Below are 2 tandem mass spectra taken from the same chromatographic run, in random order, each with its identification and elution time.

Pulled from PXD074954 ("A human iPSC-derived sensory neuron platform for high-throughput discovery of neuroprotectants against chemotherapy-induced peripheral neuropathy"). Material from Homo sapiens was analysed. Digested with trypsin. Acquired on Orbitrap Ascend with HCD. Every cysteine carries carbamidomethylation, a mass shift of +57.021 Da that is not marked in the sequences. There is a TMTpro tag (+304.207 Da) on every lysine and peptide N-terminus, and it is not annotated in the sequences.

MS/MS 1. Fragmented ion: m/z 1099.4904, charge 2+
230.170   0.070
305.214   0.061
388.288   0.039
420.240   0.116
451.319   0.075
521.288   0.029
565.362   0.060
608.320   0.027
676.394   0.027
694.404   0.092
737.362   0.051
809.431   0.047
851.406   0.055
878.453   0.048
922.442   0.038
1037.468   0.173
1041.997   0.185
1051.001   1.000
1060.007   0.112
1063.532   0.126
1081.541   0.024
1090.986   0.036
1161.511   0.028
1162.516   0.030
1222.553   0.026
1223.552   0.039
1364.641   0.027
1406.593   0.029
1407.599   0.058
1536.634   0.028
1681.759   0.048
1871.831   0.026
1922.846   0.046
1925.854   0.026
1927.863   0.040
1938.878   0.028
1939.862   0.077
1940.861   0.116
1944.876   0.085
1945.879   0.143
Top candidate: DTSENADGQS[Phospho]DENK
Match confidence: 99%
Identified fragments: 305.21 = cleaved tag, 420.24 = b1, 451.32 = y1, 521.29 = b2, 565.36 = y2, 608.32 = b3, 676.39 = y3-18, 694.40 = y3, 737.36 = b4, 809.43 = y4, 851.41 = b5, 878.45 = y5-98, 922.44 = b6, 1037.47 = b7, 1063.53 = y7-98, 1161.51 = y7, 1162.52 = y7 M+1, 1222.55 = b9, 1406.59 = b11-98
Retention time: 28.4 min

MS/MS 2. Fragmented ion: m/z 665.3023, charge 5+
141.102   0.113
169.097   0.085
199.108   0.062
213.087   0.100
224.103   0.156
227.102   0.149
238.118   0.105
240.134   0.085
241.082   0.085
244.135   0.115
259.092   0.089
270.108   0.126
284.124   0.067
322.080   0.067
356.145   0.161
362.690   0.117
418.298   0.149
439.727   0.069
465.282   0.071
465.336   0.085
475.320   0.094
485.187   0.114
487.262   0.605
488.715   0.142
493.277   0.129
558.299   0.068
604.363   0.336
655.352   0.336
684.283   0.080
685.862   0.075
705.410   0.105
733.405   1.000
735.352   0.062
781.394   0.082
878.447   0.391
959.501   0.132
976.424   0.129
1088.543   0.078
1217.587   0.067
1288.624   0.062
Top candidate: LGEEPEEEAQGPDAPAAAS[Phospho]LPGS[Phospho]PAPSQR
Match confidence: 99%
Identified fragments: 141.10 = int. AP-28, 169.10 = int. AP, 199.11 = int. EP-28, 213.09 = int. PD, 227.10 = int. EP, 240.13 = int. APA, 241.08 = int. EE-18, 244.14 = y4(2+), 259.09 = int. EE, 270.11 = int. GPD, 284.12 = int. PDA, 322.08 = int. PGS[Phospho], 356.15 = int. EEP, 362.69 = y7-98(2+), 418.30 = b1, 439.73 = y9-98(2+), 475.32 = b2, 485.19 = int. EEPE, 487.26 = y4, 488.72 = y9(2+), 558.30 = y5, 604.36 = b3, 655.35 = y6, 684.28 = int. PEEEAQ, 705.41 = a4, 733.41 = b4, 781.39 = y8-98, 878.45 = y9-98, 959.50 = b6, 976.42 = y9, 1088.54 = b7, 1217.59 = b8, 1288.62 = b9
Retention time: 44.6 min